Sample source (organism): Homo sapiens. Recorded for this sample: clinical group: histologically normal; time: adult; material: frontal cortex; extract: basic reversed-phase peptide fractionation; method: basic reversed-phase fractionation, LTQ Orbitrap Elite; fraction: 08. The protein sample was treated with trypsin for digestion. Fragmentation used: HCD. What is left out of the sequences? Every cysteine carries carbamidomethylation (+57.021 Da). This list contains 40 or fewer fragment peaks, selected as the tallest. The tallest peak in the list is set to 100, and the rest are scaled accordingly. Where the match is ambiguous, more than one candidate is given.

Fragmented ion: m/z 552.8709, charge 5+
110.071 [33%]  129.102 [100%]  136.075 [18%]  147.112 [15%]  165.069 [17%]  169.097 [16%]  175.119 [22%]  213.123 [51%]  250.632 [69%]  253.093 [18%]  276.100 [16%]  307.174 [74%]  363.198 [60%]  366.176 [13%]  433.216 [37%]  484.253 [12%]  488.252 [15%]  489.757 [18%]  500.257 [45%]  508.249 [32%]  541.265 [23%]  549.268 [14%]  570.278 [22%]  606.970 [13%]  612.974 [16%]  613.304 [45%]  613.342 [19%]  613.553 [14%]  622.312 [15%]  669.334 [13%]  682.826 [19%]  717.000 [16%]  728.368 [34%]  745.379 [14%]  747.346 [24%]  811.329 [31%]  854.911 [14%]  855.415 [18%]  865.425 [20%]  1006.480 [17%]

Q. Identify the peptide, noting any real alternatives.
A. {"M[Oxidation]QKYEDIKSKEEQELHDIHSTR": "almost certain"}

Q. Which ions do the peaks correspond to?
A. imm. H at 110.071, imm. Y at 136.075, y1 at 175.119, y4++ at 250.632, int HD at 253.093, b2 at 276.100, y5++ at 307.174, y3 at 363.198, int LHD at 366.176, y7++ at 433.216, y8++ at 489.757, y4 at 500.257, int QELH at 508.249, y13+++ at 541.265, precursor-H2O^5 at 549.268, b9++ at 570.278, y15+++ at 612.974, y5 at 613.342, y11++ at 682.826, y6 at 728.368, y12++ at 747.346, b6 at 811.329, y14++ at 854.911, y14++ 13C at 855.415, y7 at 865.425